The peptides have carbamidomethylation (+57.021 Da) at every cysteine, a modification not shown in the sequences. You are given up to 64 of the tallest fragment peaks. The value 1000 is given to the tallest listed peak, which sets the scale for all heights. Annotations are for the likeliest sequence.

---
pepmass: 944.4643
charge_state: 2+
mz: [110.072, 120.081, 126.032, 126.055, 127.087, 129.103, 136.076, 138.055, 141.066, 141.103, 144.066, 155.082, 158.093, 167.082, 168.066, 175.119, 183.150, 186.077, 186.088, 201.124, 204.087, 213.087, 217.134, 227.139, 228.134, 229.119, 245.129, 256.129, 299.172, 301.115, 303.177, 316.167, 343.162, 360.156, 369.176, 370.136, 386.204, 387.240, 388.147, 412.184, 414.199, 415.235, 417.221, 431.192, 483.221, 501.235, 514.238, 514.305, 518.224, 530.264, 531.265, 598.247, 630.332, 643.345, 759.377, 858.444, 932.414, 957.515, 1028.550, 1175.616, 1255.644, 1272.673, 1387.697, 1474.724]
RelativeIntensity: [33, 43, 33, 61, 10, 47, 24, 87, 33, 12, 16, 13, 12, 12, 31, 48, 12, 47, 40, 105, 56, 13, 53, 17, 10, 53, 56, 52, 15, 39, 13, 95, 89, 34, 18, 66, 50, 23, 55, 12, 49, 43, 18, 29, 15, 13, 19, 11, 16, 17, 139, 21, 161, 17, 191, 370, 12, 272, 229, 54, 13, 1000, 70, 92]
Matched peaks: 1272.673 -> y11, 858.444 -> y7, 957.515 -> y8, 1028.550 -> y9, 759.377 -> y6, 630.332 -> y5, 531.265 -> y4, 201.124 -> a2, 316.167 -> int(PFA), 1474.724 -> y13, 343.162 -> b4, 1387.697 -> y12, 245.129 -> int(PF), 1175.616 -> y10, 229.119 -> b2, 217.134 -> int(PF-CO), 386.204 -> a5, 414.199 -> b5, 175.119 -> y1, 120.081 -> Imm-F, 415.235 -> int(PFAV), 186.088 -> int(GGA), 360.156 -> int(DPF), 431.192 -> int(DPFA), 598.247 -> b7-H2O, 514.238 -> y4-NH3, 417.221 -> y3, 643.345 -> int(PFAVVE), 299.172 -> int(LGGA), 483.221 -> b6-H2O, 501.235 -> b6, 303.177 -> y2, 213.087 -> int(DP), 1255.644 -> y11-NH3, 158.093 -> y1-NH3, 514.305 -> int(PFAVV), 228.134 -> int(LGG)
Leading candidate: DLGGASDPFAVVEVNNQR
Estimated confidence: 99%
Chemical formula: C80H126N24O29 | Error: +0.9 ppm | Intensity explained: 81% | Backbone bonds with an ion: 15 of 17 | Neutral mass: 1886.914 Da | Cleavage: one end was not made by the enzyme

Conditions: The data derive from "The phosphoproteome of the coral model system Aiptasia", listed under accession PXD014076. The sample originates from Exaiptasia diaphana. The sample: material: whole anemones; extract: TiO2 phosphopeptide enrichment after high pH fractionation. Enzyme used for proteolysis: trypsin. Fragment peaks have been charge-reduced to 1+ wherever their charge could be determined.